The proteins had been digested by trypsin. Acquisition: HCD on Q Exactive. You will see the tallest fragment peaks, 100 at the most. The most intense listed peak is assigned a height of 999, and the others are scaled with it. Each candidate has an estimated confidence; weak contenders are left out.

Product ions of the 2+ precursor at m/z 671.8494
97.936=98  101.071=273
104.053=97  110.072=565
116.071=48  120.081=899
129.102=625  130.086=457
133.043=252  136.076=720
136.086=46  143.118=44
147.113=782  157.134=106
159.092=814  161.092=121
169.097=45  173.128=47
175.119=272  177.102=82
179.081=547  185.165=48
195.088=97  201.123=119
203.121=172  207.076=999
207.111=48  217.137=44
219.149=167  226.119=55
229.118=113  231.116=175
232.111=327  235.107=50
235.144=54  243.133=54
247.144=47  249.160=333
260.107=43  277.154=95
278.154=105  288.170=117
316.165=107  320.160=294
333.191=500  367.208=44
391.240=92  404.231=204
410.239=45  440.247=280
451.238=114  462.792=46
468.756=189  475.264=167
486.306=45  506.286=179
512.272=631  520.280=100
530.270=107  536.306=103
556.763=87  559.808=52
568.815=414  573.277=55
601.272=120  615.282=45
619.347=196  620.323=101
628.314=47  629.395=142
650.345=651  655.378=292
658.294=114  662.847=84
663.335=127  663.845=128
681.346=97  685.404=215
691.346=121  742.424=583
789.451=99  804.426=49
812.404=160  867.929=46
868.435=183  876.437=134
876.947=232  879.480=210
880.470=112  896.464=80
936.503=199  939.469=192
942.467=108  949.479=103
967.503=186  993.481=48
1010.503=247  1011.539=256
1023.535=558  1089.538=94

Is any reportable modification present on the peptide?
Yes, this peptide carries carbamylation on the N-terminus.

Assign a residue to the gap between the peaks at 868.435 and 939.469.
For a gap of 71.034, the match is alanine (A), with residue mass 71.037.

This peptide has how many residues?
It contains 12 residues.

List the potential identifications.
(carb)-YISGHGPLAAWK [0.90]

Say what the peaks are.
110.072,H immonium
129.102,y1-H2O
130.086,y1-NH3
136.076,Y immonium
147.113,y1
159.092,W immonium
173.128,int. IS-CO
179.081,a1
195.088,int. GH
201.123,int. IS
207.076,b1
316.165,y2-NH3
320.160,b2
333.191,y2
404.231,y3
440.247,y8++
468.756,y9++
475.264,y4
512.272,y10++
559.808,y11-H2O++
568.815,y11++
573.277,a5
601.272,b5
658.294,b6
662.847,p-H2O++
663.335,p-NH3++
685.404,y6
742.424,y7
868.435,b8
879.480,y8
936.503,y9
939.469,b9
1010.503,b10
1023.535,y10

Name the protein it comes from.
60S ribosomal protein L10 (NEMVEDRAFT_v1g178746, A7RJH6), residues 199 to 210.

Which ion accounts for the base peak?
m/z 207.076, ion b1, the first residue (Y), charge 1+.

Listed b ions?
b1, b2, b5, b6, b8, b9 and b10.